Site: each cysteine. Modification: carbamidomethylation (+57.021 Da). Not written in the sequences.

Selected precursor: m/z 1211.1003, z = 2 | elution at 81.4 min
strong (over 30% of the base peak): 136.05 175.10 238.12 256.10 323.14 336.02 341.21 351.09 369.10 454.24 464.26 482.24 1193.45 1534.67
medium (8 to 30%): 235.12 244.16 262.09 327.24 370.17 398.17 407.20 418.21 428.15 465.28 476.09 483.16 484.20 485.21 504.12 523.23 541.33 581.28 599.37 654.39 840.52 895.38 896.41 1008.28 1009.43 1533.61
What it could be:
1. GDYAPGTILPGEIELGEQYGVSR [90%]
Modifications: none | Intensity explained: 32% | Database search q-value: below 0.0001 | Observed mass: 2420.186 Da | Order not shown by the fragments: G1-Y3, G6-L9, P10-L15, G16-Q18, G20-V21
Peak identities:
imm Y: 136.05
y1: 175.10
y2-H2O: 244.16
y2: 262.09
b3: 336.02
b4: 407.20
y4: 418.21
a5: 476.09
b5: 504.12
y5: 581.28
y8: 895.38
y19(2+): 1008.28
y14: 1533.61

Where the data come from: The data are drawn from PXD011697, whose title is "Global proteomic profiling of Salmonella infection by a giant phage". Sample source (organism): Salmonella phage SPN3US. Sample details: material: cells; medium: M9CA medium with glucose. Proteolysis: trypsin. Data acquired on Orbitrap Fusion Lumos. Fragment m/z values are accurate only to about 0.5.